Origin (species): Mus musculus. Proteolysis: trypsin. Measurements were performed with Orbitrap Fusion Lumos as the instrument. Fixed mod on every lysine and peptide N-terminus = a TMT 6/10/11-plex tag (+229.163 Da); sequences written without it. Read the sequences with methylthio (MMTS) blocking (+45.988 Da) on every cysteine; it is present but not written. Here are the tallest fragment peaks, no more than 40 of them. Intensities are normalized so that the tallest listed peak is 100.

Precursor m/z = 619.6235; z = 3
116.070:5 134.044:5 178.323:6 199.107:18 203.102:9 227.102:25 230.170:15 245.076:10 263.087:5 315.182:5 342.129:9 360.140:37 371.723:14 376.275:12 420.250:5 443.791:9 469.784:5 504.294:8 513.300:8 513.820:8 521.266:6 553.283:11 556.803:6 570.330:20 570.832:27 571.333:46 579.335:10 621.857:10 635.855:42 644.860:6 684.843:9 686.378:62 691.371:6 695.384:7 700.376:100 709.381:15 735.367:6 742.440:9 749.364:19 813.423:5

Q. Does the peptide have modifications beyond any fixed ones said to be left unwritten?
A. Yes. Modification list: phosphorylation on S6.

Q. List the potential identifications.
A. GLEKAS(+79.97)DEEPED
Confidence: secure

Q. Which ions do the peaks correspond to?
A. b(9)-H3PO4²⁺ 700.376 | b(7)-H3PO4²⁺ 571.333 | b(8)-H3PO4²⁺ 635.855 | y(3) 360.140 | int EP 227.102 | b(9)²⁺ 749.364 | int EP-CO 199.107 | tag ion 230.170 | y(2)-H2O 245.076 | y(3)-H2O 342.129 | b(8)²⁺ 684.843 | b(4)²⁺ 443.791 | b(6)-H3PO4²⁺ 513.820 | y(1) 134.044 | b(11)-H3PO4²⁺ 813.423 | y(2) 263.087

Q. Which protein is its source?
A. DIS3-like exonuclease 2 (Dis3l2, Q8CI75), residues 859 to 870.